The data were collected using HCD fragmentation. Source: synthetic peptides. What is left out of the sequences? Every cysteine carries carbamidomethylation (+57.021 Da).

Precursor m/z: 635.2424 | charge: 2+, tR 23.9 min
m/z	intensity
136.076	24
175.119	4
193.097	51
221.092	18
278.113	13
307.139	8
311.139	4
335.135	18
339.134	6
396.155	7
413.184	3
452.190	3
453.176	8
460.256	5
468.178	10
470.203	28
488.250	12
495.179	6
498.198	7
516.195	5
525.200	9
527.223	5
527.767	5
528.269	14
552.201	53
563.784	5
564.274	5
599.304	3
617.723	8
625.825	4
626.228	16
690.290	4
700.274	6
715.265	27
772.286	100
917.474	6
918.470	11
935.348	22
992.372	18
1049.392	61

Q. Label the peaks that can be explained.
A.
- 136.076: imm Y
- 175.119: y1+
- 193.097: a2+
- 221.092: b2+
- 278.113: b3+
- 307.139: a4+
- 335.135: b4+
- 468.178: y7++
- 470.203: a5+
- 495.179: y3+
- 498.198: b5+
- 525.200: y9++
- 552.201: y4+
- 700.274: b7-H2O+
- 715.265: y5+
- 772.286: y6+
- 992.372: y8+
- 1049.392: y9+

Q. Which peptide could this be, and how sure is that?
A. GYGGYGYGCCR (prob. 99%)